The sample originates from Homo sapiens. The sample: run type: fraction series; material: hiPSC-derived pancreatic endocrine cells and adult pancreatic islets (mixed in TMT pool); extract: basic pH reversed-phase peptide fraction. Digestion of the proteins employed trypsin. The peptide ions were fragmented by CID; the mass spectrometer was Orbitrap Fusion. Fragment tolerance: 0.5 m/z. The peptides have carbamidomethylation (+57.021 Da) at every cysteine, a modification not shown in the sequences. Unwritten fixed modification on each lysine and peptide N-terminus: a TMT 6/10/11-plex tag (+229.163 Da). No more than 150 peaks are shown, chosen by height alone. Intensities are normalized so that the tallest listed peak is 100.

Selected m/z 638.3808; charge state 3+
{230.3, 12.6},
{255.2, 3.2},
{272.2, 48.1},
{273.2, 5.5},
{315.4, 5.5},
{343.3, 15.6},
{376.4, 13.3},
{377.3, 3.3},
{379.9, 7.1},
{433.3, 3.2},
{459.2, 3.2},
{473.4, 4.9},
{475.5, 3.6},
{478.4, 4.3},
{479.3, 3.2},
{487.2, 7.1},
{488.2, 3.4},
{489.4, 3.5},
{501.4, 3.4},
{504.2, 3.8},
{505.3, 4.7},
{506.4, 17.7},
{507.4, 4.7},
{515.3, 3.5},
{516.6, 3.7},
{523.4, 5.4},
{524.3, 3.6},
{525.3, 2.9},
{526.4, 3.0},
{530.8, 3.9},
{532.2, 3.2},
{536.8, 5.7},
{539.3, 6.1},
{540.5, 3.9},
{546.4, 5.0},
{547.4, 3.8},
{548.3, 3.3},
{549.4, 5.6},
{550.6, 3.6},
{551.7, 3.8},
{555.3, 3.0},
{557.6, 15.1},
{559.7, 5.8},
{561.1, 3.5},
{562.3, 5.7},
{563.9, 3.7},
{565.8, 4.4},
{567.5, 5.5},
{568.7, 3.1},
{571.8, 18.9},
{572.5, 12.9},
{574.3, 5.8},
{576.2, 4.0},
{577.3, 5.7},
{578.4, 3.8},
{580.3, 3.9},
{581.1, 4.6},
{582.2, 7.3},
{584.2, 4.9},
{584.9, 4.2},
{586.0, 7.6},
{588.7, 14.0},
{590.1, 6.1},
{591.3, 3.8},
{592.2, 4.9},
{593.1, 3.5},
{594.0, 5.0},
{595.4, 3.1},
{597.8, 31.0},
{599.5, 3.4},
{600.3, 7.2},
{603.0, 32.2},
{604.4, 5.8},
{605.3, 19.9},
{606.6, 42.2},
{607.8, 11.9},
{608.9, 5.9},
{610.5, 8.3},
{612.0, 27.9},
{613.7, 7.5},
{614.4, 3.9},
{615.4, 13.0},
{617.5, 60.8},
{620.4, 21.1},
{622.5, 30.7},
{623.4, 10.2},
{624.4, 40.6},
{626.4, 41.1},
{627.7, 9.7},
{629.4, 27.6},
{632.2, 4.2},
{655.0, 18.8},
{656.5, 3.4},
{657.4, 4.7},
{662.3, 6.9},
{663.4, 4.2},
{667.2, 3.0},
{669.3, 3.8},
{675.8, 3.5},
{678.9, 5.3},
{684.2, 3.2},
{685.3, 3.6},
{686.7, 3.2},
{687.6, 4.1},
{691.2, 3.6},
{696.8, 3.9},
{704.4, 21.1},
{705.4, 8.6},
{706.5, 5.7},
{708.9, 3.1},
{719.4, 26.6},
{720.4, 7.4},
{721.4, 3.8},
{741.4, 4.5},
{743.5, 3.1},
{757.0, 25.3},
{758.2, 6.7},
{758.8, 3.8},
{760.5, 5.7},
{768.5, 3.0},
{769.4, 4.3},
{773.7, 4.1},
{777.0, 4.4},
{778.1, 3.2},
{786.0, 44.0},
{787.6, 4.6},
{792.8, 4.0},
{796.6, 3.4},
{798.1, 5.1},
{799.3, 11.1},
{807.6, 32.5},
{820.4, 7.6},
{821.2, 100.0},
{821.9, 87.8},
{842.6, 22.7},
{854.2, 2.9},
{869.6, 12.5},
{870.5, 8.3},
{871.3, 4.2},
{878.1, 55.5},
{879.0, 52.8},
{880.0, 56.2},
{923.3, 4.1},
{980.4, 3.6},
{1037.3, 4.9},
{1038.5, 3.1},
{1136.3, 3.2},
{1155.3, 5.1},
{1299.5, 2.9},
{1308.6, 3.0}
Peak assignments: y2 (272.2) | b1 (343.3) | b2 (506.4) | b2 iso1 (507.4) | y8^2+ (597.8) | b3 (605.3) | y9^2+ (626.4) | y10^2+ (655.0) | b4 (662.3) | y11^2+ (704.4) | b5 (719.4) | b5 iso1 (720.4) | b10^2+ (757.0) | y12^2+ (786.0) | b11^2+ (821.2) | y5-18 or b12^2+ (869.6)
Peptide: LYVGGPPLEKEPR
Match probability: 99%
Not ruled out: none in contention
Modifications: only the fixed ones
Calculated monoisotopic mass: 1912.1188 Da
Error: +0.9 ppm
Backbone bonds with an ion: 7 of 12
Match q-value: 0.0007
Order not shown by the fragments: P6-K10, P12-R13